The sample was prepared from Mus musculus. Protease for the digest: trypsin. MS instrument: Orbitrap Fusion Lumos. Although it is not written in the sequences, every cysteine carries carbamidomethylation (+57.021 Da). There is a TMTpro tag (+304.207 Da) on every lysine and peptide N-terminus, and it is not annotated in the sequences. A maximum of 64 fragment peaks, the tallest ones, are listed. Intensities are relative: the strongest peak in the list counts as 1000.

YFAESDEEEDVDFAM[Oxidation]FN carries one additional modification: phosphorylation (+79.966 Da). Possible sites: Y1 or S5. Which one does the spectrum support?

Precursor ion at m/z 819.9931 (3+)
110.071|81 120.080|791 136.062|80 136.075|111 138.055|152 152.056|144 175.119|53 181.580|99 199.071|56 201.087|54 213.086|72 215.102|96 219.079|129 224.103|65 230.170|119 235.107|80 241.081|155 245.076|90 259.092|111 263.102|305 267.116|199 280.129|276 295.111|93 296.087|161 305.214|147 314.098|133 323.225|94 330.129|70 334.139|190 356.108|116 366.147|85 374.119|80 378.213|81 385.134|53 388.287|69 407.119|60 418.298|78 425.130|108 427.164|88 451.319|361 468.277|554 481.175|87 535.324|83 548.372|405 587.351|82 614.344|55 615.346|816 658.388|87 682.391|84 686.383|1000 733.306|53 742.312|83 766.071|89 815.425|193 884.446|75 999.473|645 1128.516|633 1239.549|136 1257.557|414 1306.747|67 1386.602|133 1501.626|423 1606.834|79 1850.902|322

Site: S5. Peptide: YFAES[Phospho]DEEEDVDFAM[Oxidation]FN. The observation of b1 at 468.277, b2 at 615.346 and b3 at 686.383 is consistent with S5 and inconsistent with Y1.

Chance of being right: 99%
Peak identities:
120.080	Imm-F
136.075	Imm-Y
201.087	AE internal
215.102	DV internal
219.079	AM[Oxidation] internal
241.081	EE-H2O internal
245.076	DE internal
259.092	EE internal
263.102	y2-NH3
267.116	M[Oxidation]F-CO internal
280.129	y2
295.111	M[Oxidation]F internal
305.214	intact tag
330.129	DVD internal
334.139	DFA internal
356.108	DEE-H2O internal
366.147	FAM[Oxidation] internal
374.119	DEE internal
427.164	y3
468.277	b1
481.175	y4-NH3
587.351	a2
615.346	b2
658.388	a3
686.383	b3
815.425	b4
884.446	b5-H3PO4
999.473	b6-H3PO4
1128.516	b7-H3PO4
1257.557	b8-H3PO4
1386.602	b9-H3PO4
1501.626	b10-H3PO4